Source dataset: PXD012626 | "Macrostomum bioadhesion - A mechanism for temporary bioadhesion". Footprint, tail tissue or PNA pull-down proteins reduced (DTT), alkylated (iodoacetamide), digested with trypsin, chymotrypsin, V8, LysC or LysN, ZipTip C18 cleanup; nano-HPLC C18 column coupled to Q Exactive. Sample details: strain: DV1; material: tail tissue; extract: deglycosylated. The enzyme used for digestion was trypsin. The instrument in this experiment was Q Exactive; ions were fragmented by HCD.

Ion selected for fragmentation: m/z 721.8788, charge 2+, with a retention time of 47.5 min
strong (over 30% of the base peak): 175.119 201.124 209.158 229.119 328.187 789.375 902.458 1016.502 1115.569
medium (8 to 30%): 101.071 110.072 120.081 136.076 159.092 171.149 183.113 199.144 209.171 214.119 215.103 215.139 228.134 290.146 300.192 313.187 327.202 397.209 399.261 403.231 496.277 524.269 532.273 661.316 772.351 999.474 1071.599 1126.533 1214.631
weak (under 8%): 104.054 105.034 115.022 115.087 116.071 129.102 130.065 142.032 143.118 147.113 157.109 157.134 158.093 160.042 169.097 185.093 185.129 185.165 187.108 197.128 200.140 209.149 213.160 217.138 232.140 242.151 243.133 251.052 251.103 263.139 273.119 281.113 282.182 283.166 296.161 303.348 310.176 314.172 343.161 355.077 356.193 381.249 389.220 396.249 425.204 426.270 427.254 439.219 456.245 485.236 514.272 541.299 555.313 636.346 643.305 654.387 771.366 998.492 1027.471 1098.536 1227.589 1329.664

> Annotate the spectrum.
175.12 (y1) | 290.15 (y2) | 403.23 (y3) | 532.27 (y4) | 661.32 (y5) | 789.38 (y6) | 902.46 (y7) | 1016.50 (y8) | 1115.57 (y9) | 1214.63 (y10) | 1329.66 (y11) | 229.12 (b2) | 328.19 (b3) | 427.25 (b4) | 541.30 (b5) | 654.39 (b6) | 157.11 (y1-H2O) | 158.09 (y1-NH3) | 273.12 (y2-NH3) | 643.31 (y5-H2O) | 771.37 (y6-H2O) | 772.35 (y6-NH3) | 998.49 (y8-H2O) | 999.47 (y8-NH3) | 1098.54 (y9-NH3) | 310.18 (b3-H2O) | 524.27 (b5-NH3) | 201.12 (a2) | 300.19 (a3) | 399.26 (a4) | 171.15 (internal VV-CO) | 187.11 (internal DV-CO) | 199.14 (internal VV) | 200.14 (internal NL-CO) | 214.12 (internal VN) | 215.10 (internal DV) | 215.14 (internal EL-CO) | 228.13 (internal NL) | 242.15 (internal LQ) | 243.13 (internal EL) | 313.19 (internal VVN) | 314.17 (internal DVV) | 327.20 (internal VNL) | 356.19 (internal NLQ) | 426.27 (internal VVNL) | 485.24 (internal NLQE) | 101.07 (imm(Q))

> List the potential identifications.
LDVVNLQEELDR, 99%

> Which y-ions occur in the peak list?
y1, y2, y3, y4, y5, y6, y7, y8, y9, y10 and y11.